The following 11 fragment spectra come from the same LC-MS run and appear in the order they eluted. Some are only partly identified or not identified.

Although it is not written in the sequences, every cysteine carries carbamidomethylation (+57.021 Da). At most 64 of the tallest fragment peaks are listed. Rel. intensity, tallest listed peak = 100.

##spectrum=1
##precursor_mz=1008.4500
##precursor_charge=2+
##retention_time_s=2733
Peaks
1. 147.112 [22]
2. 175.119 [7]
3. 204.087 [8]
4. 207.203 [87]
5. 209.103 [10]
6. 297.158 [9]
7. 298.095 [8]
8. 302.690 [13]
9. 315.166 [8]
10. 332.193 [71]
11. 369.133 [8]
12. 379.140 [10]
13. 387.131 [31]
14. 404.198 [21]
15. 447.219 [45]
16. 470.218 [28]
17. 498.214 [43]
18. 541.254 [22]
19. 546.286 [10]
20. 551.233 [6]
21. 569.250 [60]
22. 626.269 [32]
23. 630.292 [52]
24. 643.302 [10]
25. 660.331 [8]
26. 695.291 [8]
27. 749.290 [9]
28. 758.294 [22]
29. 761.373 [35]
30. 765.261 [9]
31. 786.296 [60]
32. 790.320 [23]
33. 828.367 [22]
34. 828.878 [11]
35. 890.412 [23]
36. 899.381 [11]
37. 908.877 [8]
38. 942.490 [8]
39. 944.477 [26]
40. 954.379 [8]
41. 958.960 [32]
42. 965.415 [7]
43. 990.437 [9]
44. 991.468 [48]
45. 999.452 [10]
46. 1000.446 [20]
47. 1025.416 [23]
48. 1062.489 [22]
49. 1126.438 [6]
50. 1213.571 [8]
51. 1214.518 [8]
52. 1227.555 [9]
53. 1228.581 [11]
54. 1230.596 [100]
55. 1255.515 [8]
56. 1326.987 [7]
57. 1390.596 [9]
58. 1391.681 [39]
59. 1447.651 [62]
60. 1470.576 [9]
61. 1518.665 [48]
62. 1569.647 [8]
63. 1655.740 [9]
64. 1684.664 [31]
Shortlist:
1) SLCHAGCPAATETNVDGQK, probability 0.99
Error: +0.9 ppm; Backbone bonds with an ion: 14 of 18
Assigned peaks: 1230.596 = y_12, 332.193 = y_3, 1447.651 = y_14, 786.296 = b_7, 569.250 = b_5, 1518.665 = y_15, 991.468 = y_9, 447.219 = y_4, 498.214 = b_4, 761.373 = y_7, 626.269 = b_6, 470.218 = a_4, 1025.416 = b_10, 890.412 = y_8, 828.367 = y_16++, 1062.489 = y_10, 147.112 = y_1, 541.254 = a_5, 899.381 = y_17-H2O++, 999.452 = prec-H2O++, 643.302 = y_6-NH3, 546.286 = y_5, 209.103 = int(HA), 1655.740 = y_16, 1213.571 = y_12-NH3, 1255.515 = b_12, 954.379 = b_9, 369.133 = int(CHA), 298.095 = int(CH), 315.166 = y_3-NH3, 660.331 = y_6, 551.233 = b_5-H2O

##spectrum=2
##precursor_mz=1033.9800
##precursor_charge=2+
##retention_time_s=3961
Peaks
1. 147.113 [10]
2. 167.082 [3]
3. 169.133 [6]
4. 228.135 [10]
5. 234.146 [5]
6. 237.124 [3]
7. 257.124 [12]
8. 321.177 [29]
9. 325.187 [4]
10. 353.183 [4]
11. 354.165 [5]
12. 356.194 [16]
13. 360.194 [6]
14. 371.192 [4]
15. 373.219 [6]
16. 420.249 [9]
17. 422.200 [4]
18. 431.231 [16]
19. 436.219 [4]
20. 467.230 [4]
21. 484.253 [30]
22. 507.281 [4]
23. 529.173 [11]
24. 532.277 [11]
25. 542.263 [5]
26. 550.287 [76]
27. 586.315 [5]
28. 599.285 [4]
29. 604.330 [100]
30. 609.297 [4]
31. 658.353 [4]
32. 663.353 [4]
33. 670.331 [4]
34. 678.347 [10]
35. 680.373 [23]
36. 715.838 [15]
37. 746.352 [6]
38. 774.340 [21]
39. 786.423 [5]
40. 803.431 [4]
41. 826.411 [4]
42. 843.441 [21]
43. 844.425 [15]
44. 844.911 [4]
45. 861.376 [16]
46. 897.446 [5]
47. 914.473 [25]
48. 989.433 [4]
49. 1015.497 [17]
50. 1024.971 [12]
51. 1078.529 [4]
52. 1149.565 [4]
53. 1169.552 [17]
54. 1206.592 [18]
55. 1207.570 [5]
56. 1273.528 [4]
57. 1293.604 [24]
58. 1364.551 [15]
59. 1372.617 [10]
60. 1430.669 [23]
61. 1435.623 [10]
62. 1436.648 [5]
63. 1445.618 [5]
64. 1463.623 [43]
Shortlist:
1) TYDSGIHSGANTCVPSVSSK, probability 0.99
Error: +3.9 ppm; Backbone bonds with an ion: 12 of 19
Assigned peaks: 604.330 = y_6, 1463.623 = b_14, 321.177 = y_3, 1293.604 = y_13, 1430.669 = y_14, 774.340 = b_7, 1206.592 = y_12, 861.376 = b_8, 1364.551 = b_13, 715.838 = y_14++, 1024.971 = prec-H2O++, 147.113 = y_1, 1435.623 = a_14, 420.249 = y_4, 746.352 = a_7, 1445.618 = b_14-H2O, 586.315 = y_6-H2O, 234.146 = y_2, 507.281 = y_5, 1078.529 = y_10, 371.192 = int(PSVS), 989.433 = b_10, 1149.565 = y_11, 237.124 = a_2

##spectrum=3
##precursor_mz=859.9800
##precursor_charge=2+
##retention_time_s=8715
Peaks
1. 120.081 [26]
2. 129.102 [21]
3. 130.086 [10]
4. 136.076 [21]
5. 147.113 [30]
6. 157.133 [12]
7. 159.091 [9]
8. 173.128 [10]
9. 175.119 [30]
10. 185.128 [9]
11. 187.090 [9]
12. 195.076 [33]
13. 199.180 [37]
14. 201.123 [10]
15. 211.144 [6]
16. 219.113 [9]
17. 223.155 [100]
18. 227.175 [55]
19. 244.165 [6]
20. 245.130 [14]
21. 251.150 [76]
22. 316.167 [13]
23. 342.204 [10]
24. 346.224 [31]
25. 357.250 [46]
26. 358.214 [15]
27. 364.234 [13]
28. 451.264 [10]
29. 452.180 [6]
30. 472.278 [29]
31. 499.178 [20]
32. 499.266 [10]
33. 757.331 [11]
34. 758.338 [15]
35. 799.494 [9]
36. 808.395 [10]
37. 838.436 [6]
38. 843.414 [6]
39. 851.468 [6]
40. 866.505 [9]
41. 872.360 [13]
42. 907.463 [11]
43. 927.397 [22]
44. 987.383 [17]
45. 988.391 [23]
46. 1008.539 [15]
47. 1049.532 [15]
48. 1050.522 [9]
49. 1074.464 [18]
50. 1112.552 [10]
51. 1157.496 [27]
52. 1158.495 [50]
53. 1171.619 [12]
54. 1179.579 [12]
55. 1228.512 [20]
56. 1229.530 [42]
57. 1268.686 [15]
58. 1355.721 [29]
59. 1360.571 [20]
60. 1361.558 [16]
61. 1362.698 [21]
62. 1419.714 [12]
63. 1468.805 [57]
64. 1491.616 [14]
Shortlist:
1) HILSGQGDVLNIDPLK, probability 0.99
Error: +5.3 ppm; Backbone bonds with an ion: 8 of 15
Assigned peaks: 223.155 = a_2, 251.150 = b_2, 1468.805 = y_14, 357.250 = y_3, 346.224 = b_3-H2O, 147.113 = y_1, 472.278 = y_4, 1355.721 = y_13, 1362.698 = b_13, 129.102 = y_1-H2O, 1268.686 = y_12, 364.234 = b_3, 907.463 = b_9, 130.086 = y_1-NH3, 808.395 = b_8, 451.264 = b_4, 851.468 = prec-NH3++

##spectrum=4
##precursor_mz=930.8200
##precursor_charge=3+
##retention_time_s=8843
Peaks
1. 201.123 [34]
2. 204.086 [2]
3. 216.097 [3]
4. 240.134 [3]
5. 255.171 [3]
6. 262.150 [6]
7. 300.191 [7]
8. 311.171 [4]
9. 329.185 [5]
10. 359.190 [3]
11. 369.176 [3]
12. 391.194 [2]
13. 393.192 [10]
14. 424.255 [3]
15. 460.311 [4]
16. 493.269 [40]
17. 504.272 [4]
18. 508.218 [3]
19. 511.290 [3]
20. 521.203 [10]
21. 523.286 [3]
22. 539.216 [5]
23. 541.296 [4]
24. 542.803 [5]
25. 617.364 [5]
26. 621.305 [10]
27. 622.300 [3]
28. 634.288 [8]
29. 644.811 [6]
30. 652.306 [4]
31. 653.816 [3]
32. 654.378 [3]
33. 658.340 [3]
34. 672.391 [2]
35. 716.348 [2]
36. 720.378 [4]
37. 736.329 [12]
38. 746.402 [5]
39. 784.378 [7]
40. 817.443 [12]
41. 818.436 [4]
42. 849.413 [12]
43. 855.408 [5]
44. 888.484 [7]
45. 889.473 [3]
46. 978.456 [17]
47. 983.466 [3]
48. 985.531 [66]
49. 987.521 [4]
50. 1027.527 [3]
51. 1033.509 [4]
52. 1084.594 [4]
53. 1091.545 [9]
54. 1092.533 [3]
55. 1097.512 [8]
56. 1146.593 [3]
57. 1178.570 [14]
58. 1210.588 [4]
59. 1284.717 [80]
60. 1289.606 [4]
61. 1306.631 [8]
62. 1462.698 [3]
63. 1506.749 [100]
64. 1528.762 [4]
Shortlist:
1) (ac)-AAETTLTELRRTVQSLEIDLDSMR, probability 0.90
Error: +5.5 ppm; Backbone bonds with an ion: 10 of 23
Assigned peaks: 1506.749 = y_13, 978.456 = y_8, 1178.570 = y_10, 849.413 = y_7, 736.329 = y_6, 393.192 = y_3, 621.305 = y_5, 1091.545 = y_9, 1306.631 = y_11, 644.811 = y_11-H2O++, 1289.606 = y_11-NH3, 653.816 = y_11++, 508.218 = y_4

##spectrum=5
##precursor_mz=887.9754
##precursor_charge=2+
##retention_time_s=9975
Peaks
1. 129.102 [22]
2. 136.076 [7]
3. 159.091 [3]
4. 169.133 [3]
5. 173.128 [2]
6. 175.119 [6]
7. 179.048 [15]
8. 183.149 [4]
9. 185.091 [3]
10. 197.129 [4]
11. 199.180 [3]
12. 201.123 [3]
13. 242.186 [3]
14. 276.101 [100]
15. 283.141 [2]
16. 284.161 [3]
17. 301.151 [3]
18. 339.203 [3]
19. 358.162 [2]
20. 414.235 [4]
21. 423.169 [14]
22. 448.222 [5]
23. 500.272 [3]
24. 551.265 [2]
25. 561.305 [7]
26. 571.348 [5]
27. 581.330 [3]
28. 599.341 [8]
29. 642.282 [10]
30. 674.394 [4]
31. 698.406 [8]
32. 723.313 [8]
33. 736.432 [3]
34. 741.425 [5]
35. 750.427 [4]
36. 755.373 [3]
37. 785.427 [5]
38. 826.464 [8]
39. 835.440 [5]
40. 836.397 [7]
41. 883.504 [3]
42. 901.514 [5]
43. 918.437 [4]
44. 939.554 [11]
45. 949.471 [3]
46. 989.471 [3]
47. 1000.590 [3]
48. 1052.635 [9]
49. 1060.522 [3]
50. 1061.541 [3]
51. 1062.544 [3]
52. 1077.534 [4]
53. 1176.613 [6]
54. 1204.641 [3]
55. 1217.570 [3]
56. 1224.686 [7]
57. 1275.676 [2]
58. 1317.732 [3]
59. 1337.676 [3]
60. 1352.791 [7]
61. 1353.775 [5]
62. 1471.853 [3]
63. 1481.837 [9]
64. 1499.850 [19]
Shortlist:
1) KLEEVVQILGDKFPC, probability 0.99
Error: +1.5 ppm; Backbone bonds with an ion: 11 of 14
Assigned peaks: 276.101 = y_2, 1499.850 = b_13, 179.048 = y_1, 423.169 = y_3, 939.554 = b_8, 1052.635 = b_9, 1481.837 = b_13-H2O, 698.406 = b_6, 723.313 = y_6, 599.341 = b_5, 826.464 = b_7, 1352.791 = b_12, 836.397 = y_7, 1224.686 = b_11, 1176.613 = y_10, 448.222 = int(GDKF), 741.425 = b_13-H2O++, 571.348 = a_5, 414.235 = int(LGDK), 1077.534 = y_9, 750.427 = b_13++, 1060.522 = y_9-NH3, 1471.853 = a_13, 949.471 = y_8, 500.272 = b_4, 301.151 = int(GDK), 242.186 = b_2, 581.330 = b_5-H2O, 358.162 = int(EEV), 551.265 = y_4, 1275.676 = y_11

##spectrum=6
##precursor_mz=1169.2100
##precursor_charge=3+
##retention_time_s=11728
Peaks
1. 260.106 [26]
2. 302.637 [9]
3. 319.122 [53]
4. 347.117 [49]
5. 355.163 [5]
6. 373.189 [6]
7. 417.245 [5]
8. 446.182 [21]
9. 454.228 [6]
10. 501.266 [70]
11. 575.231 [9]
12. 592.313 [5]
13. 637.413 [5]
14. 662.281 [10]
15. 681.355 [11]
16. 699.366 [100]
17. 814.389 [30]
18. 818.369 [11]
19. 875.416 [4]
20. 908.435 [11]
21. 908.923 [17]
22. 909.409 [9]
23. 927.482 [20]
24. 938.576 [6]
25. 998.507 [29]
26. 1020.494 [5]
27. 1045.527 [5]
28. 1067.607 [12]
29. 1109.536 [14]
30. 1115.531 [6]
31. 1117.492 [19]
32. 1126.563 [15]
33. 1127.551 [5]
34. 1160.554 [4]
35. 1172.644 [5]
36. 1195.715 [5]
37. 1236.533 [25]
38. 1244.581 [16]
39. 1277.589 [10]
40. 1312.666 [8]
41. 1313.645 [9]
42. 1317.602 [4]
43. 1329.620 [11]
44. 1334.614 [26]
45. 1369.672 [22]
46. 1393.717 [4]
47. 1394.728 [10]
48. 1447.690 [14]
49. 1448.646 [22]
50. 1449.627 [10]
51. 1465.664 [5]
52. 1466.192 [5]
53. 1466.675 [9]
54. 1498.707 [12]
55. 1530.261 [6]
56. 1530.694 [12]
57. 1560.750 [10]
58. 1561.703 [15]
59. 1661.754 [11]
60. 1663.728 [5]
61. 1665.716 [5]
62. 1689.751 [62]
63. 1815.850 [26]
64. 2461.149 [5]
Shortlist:
1) CWVESWMTRPDLQPGYEGWQALDPTPQEK as its M+1 isotope, probability 0.85
2) CWVESWMTRPDLQ(deam)PGYEGWQALDPTPQEK, probability 0.05
Deamidation and a 13C precursor both add about 1 Da.
Backbone bonds with an ion: 17 of 28
Assigned peaks (best match): 699.366 = y_6, 501.266 = y_4, 1689.751 = b_13, 319.122 = a_2, 347.117 = b_2, 814.389 = y_7, 998.507 = y_9, 1815.850 = y_16, 1236.533 = b_9, 1369.672 = y_12, 446.182 = b_3, 927.482 = y_8, 1561.703 = b_12, 1126.563 = y_10, 1109.536 = y_10-NH3, 1498.707 = y_13, 681.355 = y_6-H2O, 1661.754 = y_14, 908.435 = y_16++, 575.231 = b_4, 1312.666 = y_11, 1115.531 = y_28+++, 454.228 = int(PDLQ), 355.163 = int(PQE), 1465.664 = y_25++, 1020.494 = y_18-NH3++

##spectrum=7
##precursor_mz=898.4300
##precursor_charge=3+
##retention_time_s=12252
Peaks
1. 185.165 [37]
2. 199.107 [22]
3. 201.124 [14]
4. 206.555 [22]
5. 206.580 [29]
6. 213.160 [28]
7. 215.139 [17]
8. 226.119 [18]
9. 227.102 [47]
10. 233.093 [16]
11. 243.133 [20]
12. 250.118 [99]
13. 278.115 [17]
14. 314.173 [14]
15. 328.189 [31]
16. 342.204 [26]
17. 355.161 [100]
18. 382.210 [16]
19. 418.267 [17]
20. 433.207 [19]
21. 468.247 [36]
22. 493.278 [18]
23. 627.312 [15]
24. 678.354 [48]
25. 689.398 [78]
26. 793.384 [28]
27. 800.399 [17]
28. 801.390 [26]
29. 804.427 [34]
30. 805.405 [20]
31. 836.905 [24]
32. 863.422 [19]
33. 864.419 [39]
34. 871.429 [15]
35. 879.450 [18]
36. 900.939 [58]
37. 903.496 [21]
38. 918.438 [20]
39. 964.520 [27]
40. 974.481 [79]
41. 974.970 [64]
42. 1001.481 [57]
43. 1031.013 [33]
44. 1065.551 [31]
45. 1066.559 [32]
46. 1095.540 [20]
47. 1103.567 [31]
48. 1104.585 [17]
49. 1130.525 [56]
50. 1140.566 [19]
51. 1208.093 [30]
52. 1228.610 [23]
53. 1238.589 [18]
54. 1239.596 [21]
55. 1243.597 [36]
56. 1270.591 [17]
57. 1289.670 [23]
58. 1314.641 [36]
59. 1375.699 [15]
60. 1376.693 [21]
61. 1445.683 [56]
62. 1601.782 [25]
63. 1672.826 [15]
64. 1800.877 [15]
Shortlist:
1) NYPEQLFGAAGVMAIEHADFAGVER as its M+1 isotope, probability 0.75
2) NYPEQ(deam)LFGAAGVMAIEHADFAGVER, probability 0.15
Deamidation and a 13C precursor both add about 1 Da.
Assigned peaks (best match): 355.161 = int(PEQ), 250.118 = a_2, 974.481 = y_19++, 900.939 = y_18++, 1001.481 = y_9, 1130.525 = y_10, 1445.683 = y_13, 678.354 = y_6, 227.102 = int(PE), 864.419 = y_8, 1243.597 = y_11, 1314.641 = y_12, 468.247 = int(PEQL), 1031.013 = y_20++, 1208.093 = y_23++, 793.384 = y_7, 801.390 = y_15++, 1601.782 = y_15, 836.905 = y_16++, 199.107 = int(PE-CO), 243.133 = int(IE), 863.422 = y_17-H2O++, 278.115 = b_2, 215.139 = int(IE-CO), 1672.826 = y_16, 1800.877 = y_18, 314.173 = int(AIE)

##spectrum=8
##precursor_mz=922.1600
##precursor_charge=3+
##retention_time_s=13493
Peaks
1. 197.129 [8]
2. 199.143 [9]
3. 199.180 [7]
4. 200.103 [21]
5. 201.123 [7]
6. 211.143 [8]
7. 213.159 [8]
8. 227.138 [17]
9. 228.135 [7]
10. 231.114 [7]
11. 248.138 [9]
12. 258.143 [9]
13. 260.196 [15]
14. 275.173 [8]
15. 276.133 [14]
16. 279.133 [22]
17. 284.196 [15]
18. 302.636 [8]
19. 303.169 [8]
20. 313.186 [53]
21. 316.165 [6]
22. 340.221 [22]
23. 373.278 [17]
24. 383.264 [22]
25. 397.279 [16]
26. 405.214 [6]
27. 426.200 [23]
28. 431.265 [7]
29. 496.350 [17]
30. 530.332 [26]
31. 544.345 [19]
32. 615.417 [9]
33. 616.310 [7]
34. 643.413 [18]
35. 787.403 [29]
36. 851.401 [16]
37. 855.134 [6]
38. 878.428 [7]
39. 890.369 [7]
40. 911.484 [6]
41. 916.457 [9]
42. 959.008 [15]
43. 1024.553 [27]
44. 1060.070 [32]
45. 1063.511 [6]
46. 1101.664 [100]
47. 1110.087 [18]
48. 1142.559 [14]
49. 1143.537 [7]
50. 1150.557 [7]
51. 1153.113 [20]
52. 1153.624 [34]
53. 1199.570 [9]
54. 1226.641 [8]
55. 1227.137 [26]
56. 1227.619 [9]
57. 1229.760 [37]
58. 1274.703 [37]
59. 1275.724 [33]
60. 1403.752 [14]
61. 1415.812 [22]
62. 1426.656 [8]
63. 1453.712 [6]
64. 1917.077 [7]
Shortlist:
1) IAQFSVAMADDSLWKPLNYQILLK, probability 0.90
Error: -3.2 ppm; Backbone bonds with an ion: 8 of 23
Assigned peaks: 1101.664 = y_9, 313.186 = b_3, 1229.760 = y_10, 1153.624 = y_20++ isotope, 1060.070 = y_18++, 1024.553 = y_17++, 1153.113 = y_20++, 373.278 = y_3, 260.196 = y_2, 258.143 = int(SVA), 1226.641 = y_21++, 616.310 = int(PLNYQ), 405.214 = int(YQI)

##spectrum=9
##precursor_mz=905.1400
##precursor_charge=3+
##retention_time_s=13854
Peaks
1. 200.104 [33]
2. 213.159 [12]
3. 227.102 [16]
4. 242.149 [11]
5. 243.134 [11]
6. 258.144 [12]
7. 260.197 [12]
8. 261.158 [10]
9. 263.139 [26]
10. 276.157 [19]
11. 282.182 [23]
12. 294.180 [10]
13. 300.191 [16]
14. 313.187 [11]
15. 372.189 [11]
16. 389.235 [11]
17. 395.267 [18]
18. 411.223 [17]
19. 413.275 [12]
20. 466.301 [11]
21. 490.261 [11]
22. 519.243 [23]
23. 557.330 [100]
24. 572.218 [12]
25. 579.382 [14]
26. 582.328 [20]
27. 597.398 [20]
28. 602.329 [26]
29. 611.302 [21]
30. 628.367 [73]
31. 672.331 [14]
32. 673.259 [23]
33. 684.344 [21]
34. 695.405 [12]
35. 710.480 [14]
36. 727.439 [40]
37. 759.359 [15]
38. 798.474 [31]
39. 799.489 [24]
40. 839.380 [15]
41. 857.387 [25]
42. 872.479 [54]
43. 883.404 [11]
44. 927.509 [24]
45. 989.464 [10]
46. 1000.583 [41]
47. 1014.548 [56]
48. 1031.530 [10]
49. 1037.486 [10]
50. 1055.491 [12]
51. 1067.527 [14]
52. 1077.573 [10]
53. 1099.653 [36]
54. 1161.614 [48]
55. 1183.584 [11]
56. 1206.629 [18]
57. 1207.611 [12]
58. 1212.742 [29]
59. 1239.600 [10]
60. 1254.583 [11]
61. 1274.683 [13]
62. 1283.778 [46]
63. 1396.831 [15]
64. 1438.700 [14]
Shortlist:
1) LAPESEETPLTAAQLFSEAVAPAIEK as its M+1 isotope, probability 0.90
Backbone bonds with an ion: 15 of 25
Assigned peaks: 557.330 = y_5, 628.367 = y_6, 1014.548 = y_10, 1161.614 = y_11, 727.439 = y_7, 200.104 = int(AQ), 798.474 = y_8, 857.387 = b_8, 927.509 = y_9, 282.182 = b_3, 582.328 = int(PLTAAQ), 276.157 = y_2, 411.223 = b_4, 227.102 = int(PE), 839.380 = b_8-H2O, 1438.700 = b_14, 1067.527 = b_10, 1274.683 = y_12, 258.144 = y_2-H2O, 572.218 = int(PESEE), 1207.611 = y_23-NH3++, 389.235 = y_3, 242.149 = int(QL), 372.189 = int(TAAQ), 313.187 = int(AQL), 243.134 = int(IE), 261.158 = int(LF), 1239.600 = b_12

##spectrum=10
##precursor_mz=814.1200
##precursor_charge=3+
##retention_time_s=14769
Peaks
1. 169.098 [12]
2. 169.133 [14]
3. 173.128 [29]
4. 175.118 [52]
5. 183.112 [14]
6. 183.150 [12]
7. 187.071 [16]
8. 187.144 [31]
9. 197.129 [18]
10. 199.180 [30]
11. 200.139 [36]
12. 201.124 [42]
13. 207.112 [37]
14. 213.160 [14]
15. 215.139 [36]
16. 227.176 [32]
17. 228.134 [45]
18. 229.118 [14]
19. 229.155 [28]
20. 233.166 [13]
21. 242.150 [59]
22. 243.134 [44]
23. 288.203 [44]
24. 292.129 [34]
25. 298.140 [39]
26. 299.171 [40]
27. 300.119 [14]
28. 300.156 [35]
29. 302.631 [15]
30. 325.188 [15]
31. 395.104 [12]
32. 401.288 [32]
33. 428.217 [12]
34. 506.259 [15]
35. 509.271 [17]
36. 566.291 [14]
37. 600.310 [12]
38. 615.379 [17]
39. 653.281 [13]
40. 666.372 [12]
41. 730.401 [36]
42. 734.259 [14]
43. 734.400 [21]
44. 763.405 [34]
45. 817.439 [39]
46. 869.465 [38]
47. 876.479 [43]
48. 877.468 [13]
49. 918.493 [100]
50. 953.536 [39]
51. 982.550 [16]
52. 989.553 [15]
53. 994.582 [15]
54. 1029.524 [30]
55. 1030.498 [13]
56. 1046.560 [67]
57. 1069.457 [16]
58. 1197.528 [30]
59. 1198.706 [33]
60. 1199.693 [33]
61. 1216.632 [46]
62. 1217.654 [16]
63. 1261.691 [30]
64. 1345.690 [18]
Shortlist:
1) LQQSLEGLLLEGLQTSDVDIIR, probability 0.99
Error: +6.6 ppm; Backbone bonds with an ion: 13 of 21
Assigned peaks: 918.493 = y_8, 1046.560 = y_9, 242.150 = b_2, 175.118 = y_1, 1216.632 = y_11, 288.203 = y_2, 299.171 = int(GLQ), 817.439 = y_7, 869.465 = b_8, 730.401 = y_6, 300.156 = int(LEG), 401.288 = y_3, 1029.524 = y_9-NH3, 1345.690 = y_12, 615.379 = y_5, 982.550 = b_9, 600.310 = y_11-NH3++

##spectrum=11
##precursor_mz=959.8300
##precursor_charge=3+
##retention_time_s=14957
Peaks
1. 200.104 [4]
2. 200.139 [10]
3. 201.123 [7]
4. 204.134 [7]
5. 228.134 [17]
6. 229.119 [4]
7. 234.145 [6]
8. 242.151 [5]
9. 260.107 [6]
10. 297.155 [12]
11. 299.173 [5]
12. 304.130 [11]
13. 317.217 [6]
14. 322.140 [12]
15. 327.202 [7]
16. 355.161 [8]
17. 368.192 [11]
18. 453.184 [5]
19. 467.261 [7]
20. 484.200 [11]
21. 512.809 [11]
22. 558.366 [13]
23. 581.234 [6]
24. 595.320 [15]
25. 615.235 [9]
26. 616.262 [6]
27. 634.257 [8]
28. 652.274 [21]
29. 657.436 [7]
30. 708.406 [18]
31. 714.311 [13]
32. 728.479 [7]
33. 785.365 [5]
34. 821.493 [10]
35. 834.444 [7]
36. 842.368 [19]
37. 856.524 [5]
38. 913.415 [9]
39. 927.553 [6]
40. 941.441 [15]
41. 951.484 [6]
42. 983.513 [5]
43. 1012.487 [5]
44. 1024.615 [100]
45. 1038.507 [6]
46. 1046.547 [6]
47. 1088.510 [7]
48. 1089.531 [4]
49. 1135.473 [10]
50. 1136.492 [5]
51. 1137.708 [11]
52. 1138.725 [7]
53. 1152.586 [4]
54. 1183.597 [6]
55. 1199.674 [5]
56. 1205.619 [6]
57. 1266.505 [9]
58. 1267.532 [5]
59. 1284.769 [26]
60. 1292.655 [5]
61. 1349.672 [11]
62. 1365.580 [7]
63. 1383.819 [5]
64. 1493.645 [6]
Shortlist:
1) SSFMQAPEQEMVQVFIPAQAVGAIIGK as its M+1 isotope, probability 0.90
Backbone bonds with an ion: 18 of 26
Assigned peaks: 1024.615 = y_11, 1284.769 = y_13, 652.274 = b_6, 228.134 = int(VQ), 558.366 = y_6, 714.311 = int(PEQEMV), 297.155 = int(QAP), 322.140 = b_3, 368.192 = int(PAQA), 512.809 = y_11++, 1137.708 = y_12, 484.200 = int(PEQE), 304.130 = b_3-H2O, 1135.473 = b_10, 200.139 = int(VQ-CO), 1266.505 = b_11, 634.257 = b_6-H2O, 355.161 = int(PEQ), 1365.580 = b_12, 467.261 = int(PAQAV), 657.436 = y_7, 327.202 = int(VQV), 728.479 = y_8, 204.134 = y_2, 581.234 = b_5, 1493.645 = b_13, 260.107 = int(MQ), 317.217 = y_3, 927.553 = y_10, 1383.819 = y_14, 242.151 = int(GAI), 299.173 = int(QAV), 856.524 = y_9, 453.184 = b_4, 200.104 = int(QA)

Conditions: Taxon: Homo sapiens. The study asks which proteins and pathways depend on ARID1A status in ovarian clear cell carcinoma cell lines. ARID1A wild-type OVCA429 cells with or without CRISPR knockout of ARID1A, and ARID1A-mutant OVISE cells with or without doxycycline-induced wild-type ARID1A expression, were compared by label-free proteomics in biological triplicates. Recorded for this sample: strain: OVISE; material: cultured cells; genotype: ARID1A mutant with tet-inducible wild-type ARID1A; treatment: doxycycline (ARID1A induction); dose: 1 µg/ml; time: 96 h; medium: RPMI 1640 with 10% fetal calf serum. Peptides were fragmented with HCD.